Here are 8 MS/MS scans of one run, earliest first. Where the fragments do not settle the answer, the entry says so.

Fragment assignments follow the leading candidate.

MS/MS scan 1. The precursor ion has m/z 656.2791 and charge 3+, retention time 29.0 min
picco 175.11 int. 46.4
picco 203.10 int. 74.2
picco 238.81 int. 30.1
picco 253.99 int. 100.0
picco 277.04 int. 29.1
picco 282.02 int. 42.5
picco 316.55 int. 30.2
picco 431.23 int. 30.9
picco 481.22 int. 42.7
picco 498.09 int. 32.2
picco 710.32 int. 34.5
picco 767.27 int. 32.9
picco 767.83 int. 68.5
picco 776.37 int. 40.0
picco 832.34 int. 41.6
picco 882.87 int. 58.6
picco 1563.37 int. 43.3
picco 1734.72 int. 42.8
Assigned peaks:
- a2, 175.11
- b2, 203.10
- y8++, 481.22
- y12++, 710.32
- y13++, 767.83
- y14++, 832.34
- y15++, 882.87
Shortlist: {"TTTEDNQTN[Deamidated]GREEEEGR": 0.85}
Explained intensity: 45%
Observed mass: 1965.815 Da

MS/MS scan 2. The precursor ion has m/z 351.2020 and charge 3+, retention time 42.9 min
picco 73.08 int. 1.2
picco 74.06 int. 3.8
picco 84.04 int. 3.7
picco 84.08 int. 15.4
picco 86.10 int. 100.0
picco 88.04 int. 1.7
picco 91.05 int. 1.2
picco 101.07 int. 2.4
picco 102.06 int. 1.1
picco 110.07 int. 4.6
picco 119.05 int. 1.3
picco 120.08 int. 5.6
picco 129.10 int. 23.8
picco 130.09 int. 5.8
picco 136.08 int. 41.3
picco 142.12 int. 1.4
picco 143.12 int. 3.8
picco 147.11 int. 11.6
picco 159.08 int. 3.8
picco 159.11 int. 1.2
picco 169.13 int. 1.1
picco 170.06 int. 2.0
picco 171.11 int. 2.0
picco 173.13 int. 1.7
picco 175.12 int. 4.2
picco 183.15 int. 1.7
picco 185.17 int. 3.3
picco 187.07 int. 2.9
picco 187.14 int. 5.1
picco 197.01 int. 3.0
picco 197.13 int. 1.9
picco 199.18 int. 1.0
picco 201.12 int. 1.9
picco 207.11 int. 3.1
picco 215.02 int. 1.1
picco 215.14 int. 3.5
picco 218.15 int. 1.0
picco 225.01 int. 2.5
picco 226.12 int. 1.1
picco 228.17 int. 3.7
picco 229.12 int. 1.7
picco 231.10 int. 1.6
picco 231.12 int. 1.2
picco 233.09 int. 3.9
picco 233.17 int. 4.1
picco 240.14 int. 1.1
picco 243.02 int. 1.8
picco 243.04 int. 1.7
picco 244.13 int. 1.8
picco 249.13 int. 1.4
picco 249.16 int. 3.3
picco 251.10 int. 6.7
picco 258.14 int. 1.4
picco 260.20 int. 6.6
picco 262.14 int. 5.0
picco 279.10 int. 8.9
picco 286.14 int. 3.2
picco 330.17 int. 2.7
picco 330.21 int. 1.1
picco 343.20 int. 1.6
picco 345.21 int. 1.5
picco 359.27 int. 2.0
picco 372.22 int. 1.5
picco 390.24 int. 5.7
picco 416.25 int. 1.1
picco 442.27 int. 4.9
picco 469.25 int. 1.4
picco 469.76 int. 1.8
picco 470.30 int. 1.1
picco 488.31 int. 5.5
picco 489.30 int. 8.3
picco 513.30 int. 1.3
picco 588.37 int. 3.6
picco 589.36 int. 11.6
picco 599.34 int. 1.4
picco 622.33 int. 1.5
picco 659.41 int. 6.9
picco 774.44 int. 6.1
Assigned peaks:
- y1++, 74.06
- imm K-NH3, 84.08
- imm L/I, 86.10
- imm D, 88.04
- y1-H2O, 129.10
- y1-NH3, 130.09
- imm Y, 136.08
- int. AV-CO, 143.12
- y1, 147.11
- int. DA-CO, 159.08
- int. AV, 171.11
- int. DA, 187.07
- int. VK, 228.17
- y2-H2O, 244.13
- a2, 249.16
- int. YD-CO, 251.10
- y2, 262.14
- int. YD, 279.10
- int. DAV, 286.14
- y6++, 330.21
- int. VKD, 343.20
- y3-H2O, 372.22
- y3, 390.24
- int. VVKD, 442.27
- y8++, 469.25
- y4, 489.30
- y5, 588.37
- y6, 659.41
- y7, 774.44
Shortlist: {"IYDAVVKDK at M+1": 0.99}
Explained intensity: 71%
Protein match: Probable disease resistance protein At5g45490 (At5g45490, Q9FHI7)
Position in protein: 282-290
Observed mass: 1050.584 Da (M+1 peak)

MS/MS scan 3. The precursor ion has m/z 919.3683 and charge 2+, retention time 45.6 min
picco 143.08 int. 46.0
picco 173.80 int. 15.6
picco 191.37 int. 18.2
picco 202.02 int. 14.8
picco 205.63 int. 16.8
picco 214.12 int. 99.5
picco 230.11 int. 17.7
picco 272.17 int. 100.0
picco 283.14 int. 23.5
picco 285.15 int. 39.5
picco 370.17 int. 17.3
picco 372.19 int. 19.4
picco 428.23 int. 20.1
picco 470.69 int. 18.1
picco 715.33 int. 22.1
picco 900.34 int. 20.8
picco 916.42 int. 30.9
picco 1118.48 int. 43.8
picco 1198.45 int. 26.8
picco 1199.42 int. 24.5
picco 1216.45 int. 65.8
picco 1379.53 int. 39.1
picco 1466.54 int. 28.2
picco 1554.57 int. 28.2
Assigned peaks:
- b2, 143.08
- b3, 214.12
- int. AAS, 230.11
- y2, 272.17
- b4, 285.15
- b5, 372.19
- y4-H3PO4, 428.23
- y7-H3PO4, 715.33
- y8, 900.34
- y9-H3PO4, 916.42
- y11-H3PO4, 1118.48
- y11-H2O, 1198.45
- y11-NH3, 1199.42
- y11, 1216.45
- y12, 1379.53
- y13, 1466.54
Shortlist: {"AAAASSYSDNSGTESS[Phospho]PR": 0.95}
Explained intensity: 81%
Observed mass: 1836.722 Da

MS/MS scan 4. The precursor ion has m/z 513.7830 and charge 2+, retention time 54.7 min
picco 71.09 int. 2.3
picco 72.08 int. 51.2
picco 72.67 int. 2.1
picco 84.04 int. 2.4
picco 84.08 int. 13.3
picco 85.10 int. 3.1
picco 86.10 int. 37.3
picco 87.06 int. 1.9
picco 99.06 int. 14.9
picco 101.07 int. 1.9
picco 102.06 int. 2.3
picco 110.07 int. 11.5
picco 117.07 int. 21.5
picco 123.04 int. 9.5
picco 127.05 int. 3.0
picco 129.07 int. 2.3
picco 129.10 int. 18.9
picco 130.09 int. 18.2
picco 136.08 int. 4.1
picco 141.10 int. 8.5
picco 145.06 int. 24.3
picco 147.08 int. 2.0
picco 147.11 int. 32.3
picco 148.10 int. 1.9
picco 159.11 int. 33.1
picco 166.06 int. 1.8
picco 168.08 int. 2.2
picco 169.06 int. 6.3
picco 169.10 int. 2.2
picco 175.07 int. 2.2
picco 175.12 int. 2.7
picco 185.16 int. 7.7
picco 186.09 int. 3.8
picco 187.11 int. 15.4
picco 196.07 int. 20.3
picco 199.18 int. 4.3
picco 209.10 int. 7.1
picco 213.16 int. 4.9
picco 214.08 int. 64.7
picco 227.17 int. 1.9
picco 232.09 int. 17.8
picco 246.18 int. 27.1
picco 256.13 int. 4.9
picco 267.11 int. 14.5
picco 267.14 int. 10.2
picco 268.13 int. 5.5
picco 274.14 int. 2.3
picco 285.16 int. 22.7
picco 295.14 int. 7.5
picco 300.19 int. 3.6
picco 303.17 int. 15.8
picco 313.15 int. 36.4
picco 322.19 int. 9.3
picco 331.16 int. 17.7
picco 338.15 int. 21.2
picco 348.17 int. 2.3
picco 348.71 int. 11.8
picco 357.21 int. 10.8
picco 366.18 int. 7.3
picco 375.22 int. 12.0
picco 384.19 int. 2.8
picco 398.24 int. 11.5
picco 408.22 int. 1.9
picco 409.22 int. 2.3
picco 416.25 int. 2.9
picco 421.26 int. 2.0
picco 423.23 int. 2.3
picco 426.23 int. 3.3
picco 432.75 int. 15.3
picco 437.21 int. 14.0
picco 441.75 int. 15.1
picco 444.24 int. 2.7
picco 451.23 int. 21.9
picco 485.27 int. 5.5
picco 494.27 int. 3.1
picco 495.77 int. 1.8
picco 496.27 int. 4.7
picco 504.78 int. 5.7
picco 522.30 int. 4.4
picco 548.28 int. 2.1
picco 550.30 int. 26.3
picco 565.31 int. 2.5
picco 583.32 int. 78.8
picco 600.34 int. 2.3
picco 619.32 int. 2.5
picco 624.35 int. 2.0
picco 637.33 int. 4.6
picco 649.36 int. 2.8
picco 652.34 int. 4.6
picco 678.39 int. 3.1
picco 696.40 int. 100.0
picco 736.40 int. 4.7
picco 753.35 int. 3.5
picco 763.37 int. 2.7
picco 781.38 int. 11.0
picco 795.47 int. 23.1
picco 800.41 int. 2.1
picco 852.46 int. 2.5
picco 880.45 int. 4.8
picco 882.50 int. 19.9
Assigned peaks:
- imm V, 72.08
- imm E-H2O, 84.04
- imm K-NH3, 84.08
- imm L/I, 86.10
- imm E, 102.06
- imm H, 110.07
- a2, 117.07
- b2-H2O, 127.05
- y1-H2O, 129.10
- y1-NH3, 130.09
- b2, 145.06
- int. SS-CO, 147.08
- y1, 147.11
- int. SV-CO, 159.11
- int. SV-H2O, 169.10
- int. SS, 175.07
- int. VI-CO, 185.16
- int. SV, 187.11
- int. AH, 209.10
- int. VI, 213.16
- b3-H2O, 214.08
- b3, 232.09
- y2, 246.18
- int. SSV-H2O, 256.13
- int. HE, 267.11
- int. SSV, 274.14
- int. SVI, 300.19
- a4, 303.17
- b4-H2O, 313.15
- int. IAH, 322.19
- b4, 331.16
- int. AHE, 338.15
- int. HEV-H2O, 348.17
- y6++, 348.71
- y3-H2O, 357.21
- int. HEV, 366.18
- y3, 375.22
- y7++, 398.24
- a5, 416.25
- int. VIAH, 421.26
- b5-H2O, 426.23
- y8-H2O++, 432.75
- int. AHEV, 437.21
- y8++, 441.75
- b5, 444.24
- int. IAHE, 451.23
- y9++, 485.27
- y4-H2O, 494.27
- precursor-H2O++, 504.78
- y5-H2O, 565.31
- y5, 583.32
- b7, 652.34
- y6-H2O, 678.39
- y6, 696.40
- b8-H2O, 763.37
- b8, 781.38
- y7, 795.47
- a9, 852.46
- b9, 880.45
- y8, 882.50
Shortlist: {"GSSVIAHEVK": 0.99}
Explained intensity: 82%
Observed mass: 1025.551 Da
Peptide ends: one end was not made by the enzyme

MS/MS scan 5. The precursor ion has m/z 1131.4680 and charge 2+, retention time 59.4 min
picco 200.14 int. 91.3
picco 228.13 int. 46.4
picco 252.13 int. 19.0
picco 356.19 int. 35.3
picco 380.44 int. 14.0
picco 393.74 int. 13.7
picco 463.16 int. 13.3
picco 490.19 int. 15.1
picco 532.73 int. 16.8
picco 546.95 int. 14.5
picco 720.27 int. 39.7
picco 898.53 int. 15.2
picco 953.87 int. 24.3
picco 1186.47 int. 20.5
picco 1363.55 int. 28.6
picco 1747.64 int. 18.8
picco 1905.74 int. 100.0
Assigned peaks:
- a2, 200.14
- b2, 228.13
- b3, 356.19
- y7, 720.27
- y12, 1363.55
- y17, 1905.74
Shortlist: {"NIQPDSQDSYQQHPSEGDSE at M+1": 0.60}
Observed mass: 2260.921 Da (M+1 peak)

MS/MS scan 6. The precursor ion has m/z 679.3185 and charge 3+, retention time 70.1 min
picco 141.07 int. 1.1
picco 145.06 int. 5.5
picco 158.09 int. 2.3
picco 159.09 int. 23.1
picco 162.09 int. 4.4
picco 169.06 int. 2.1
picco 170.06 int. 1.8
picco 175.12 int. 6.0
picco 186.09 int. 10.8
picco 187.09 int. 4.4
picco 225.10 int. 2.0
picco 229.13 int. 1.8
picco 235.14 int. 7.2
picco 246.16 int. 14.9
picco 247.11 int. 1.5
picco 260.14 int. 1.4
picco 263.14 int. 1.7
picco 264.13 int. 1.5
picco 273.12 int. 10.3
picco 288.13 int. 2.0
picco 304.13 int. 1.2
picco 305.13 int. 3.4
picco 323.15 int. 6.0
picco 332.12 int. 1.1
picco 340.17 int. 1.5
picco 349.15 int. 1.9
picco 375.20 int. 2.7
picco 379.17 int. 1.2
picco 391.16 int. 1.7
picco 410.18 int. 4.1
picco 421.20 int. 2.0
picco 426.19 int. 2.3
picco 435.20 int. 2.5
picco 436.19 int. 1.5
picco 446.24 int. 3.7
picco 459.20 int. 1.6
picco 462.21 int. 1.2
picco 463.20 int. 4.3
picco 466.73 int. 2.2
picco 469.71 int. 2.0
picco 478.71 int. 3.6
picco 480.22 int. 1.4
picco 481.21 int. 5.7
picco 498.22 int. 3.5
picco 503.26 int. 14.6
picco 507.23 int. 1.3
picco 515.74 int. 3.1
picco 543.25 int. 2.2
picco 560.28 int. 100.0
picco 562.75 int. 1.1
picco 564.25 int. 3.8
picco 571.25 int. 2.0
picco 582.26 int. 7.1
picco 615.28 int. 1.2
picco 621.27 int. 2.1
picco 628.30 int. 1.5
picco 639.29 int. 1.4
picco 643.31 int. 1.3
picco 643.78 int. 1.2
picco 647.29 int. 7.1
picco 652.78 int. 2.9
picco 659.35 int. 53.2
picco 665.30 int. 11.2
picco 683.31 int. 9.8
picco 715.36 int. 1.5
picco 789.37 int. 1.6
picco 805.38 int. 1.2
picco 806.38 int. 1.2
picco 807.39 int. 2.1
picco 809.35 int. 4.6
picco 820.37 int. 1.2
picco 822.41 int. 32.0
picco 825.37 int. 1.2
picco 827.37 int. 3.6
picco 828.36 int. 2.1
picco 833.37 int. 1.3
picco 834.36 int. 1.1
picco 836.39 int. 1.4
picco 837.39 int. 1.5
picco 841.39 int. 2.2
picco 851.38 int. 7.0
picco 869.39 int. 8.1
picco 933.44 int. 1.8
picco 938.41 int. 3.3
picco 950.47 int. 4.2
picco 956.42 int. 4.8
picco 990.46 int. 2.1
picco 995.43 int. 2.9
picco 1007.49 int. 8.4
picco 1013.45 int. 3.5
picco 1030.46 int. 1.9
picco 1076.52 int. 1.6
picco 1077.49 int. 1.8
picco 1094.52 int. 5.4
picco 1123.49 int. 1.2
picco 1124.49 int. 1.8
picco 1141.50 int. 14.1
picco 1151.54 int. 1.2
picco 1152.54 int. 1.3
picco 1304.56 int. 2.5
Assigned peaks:
- a2, 158.09
- b2-NH3, 169.06
- y1, 175.12
- b2, 186.09
- y5-NH3, 543.25
- y5, 560.28
- y6, 659.35
- y7-NH3, 805.38
- y7, 822.41
- b14++, 825.37
Shortlist: {"ANEMYKFMTPYVSSNPR at M+1": 0.80}
Observed mass: 2034.934 Da (M+1 peak)

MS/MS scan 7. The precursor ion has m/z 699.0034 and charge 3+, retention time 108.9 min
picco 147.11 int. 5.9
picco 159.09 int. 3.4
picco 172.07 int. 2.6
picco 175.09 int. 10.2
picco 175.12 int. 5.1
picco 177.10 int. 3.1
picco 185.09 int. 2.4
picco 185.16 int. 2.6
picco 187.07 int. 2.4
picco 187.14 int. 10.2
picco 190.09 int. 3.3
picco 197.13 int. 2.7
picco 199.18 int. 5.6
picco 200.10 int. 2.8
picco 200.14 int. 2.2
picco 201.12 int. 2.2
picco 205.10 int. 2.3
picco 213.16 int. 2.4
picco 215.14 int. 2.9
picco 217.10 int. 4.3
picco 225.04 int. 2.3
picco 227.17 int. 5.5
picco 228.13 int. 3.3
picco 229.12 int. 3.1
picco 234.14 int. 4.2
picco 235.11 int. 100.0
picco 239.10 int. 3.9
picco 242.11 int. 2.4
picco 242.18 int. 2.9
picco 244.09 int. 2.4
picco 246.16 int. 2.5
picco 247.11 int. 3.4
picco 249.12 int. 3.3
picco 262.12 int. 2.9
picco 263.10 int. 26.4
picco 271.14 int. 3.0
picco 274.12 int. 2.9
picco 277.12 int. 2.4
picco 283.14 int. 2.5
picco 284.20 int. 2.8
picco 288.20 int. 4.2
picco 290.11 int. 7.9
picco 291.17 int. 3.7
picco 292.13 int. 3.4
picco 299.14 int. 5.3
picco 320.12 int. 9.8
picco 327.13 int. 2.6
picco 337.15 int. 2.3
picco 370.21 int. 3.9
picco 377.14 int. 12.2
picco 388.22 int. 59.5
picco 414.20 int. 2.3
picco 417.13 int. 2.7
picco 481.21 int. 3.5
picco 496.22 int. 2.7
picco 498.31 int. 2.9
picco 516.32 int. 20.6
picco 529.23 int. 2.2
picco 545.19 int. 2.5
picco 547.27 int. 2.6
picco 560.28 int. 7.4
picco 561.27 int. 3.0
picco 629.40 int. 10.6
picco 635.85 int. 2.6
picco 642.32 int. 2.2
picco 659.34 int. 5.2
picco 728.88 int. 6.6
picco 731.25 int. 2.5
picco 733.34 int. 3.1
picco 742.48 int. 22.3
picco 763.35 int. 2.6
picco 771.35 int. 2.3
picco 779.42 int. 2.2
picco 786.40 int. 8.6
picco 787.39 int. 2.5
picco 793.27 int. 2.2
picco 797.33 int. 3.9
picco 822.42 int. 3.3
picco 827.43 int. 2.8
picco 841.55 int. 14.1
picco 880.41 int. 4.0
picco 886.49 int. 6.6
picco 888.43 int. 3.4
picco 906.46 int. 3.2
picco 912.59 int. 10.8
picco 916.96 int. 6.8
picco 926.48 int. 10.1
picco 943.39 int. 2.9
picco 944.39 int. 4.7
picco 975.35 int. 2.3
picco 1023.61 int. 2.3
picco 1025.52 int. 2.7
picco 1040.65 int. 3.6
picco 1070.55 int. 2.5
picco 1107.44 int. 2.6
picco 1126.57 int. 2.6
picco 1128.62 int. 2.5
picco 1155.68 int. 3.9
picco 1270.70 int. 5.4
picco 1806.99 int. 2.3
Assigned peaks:
- y1, 147.11
- int. FG-CO, 177.10
- int. VL-CO, 185.16
- int. GE, 187.07
- int. LL-CO, 199.18
- int. QA, 200.10
- int. FG, 205.10
- int. VL, 213.16
- int. LL, 227.17
- y2, 234.14
- a2, 235.11
- int. PGS, 242.11
- int. LK, 242.18
- int. DQ, 244.09
- int. FGG, 262.12
- b2, 263.10
- int. AVL, 284.20
- y3, 291.17
- a3, 292.13
- b3, 320.12
- y4-H2O, 370.21
- b4, 377.14
- y4, 388.22
- int. DQAV, 414.20
- int. DGED, 417.13
- y5-H2O, 498.31
- y5, 516.32
- y6, 629.40
- y12++, 635.85
- y14++, 728.88
- y7, 742.48
- y15++, 786.40
- y8, 841.55
- y17++, 888.43
- y9, 912.59
- y18++, 916.96
- y10-NH3, 1023.61
- y10, 1040.65
- y11, 1155.68
- y12, 1270.70
Shortlist: {"DFGGFDGEDDQAVLLKPGSK": 0.99}
Explained intensity: 65%
Observed mass: 2093.988 Da

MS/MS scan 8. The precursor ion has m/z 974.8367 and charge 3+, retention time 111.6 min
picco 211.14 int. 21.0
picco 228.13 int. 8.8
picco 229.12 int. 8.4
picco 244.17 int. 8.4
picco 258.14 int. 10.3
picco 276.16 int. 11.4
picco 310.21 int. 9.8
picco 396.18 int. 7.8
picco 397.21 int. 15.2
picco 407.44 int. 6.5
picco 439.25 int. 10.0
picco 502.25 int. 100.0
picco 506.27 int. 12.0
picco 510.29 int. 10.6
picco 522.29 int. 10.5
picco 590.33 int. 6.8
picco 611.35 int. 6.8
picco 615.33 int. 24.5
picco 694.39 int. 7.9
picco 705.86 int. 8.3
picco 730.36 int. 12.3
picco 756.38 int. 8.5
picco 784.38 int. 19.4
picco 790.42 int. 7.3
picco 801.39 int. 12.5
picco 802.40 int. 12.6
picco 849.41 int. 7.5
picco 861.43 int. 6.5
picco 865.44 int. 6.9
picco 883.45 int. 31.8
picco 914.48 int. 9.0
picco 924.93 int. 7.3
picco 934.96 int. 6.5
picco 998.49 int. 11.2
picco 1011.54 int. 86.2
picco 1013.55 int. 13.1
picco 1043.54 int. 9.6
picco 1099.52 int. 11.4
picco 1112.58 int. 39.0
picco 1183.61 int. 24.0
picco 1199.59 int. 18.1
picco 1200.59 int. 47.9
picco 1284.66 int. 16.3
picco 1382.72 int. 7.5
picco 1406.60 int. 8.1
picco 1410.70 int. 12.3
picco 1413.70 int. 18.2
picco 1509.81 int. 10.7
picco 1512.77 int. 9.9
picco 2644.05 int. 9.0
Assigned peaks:
- int. PL, 211.14
- int. QV, 228.13
- int. VE, 229.12
- y2-H2O, 258.14
- y2, 276.16
- int. PLV, 310.21
- int. PIAD, 397.21
- int. PLVE, 439.25
- y4, 502.25
- y9++, 506.27
- int. PIADI, 510.29
- y5, 615.33
- b13++, 705.86
- y6, 730.36
- b7, 784.38
- y7, 801.39
- y7 isotope, 802.40
- b16-H2O++, 861.43
- b8-H2O, 865.44
- b8, 883.45
- y8, 914.48
- b9, 998.49
- y9, 1011.54
- b10, 1099.52
- y10, 1112.58
- y11, 1183.61
- b11, 1200.59
- y12, 1284.66
- a13, 1382.72
- b13, 1410.70
- y13, 1413.70
- y14, 1512.77
Shortlist: {"KPEDSQVVN[Deamidated]TTPLVETATPIADIPEEK": 0.98}
Explained intensity: 80%
Observed mass: 2921.488 Da

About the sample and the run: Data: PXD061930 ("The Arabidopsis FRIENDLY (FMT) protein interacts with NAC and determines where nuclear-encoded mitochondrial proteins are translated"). The sample analysed here came from Arabidopsis thaliana. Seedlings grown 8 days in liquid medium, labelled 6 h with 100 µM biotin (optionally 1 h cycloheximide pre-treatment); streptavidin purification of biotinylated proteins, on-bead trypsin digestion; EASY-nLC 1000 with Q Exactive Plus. The sample: material: seedlings; time: 8 days growth, 6 h biotin labelling; medium: liquid medium; extract: streptavidin-purified biotinylated proteins, on-bead trypsin digest. The digestion used trypsin. Which instrument? Q Exactive Plus.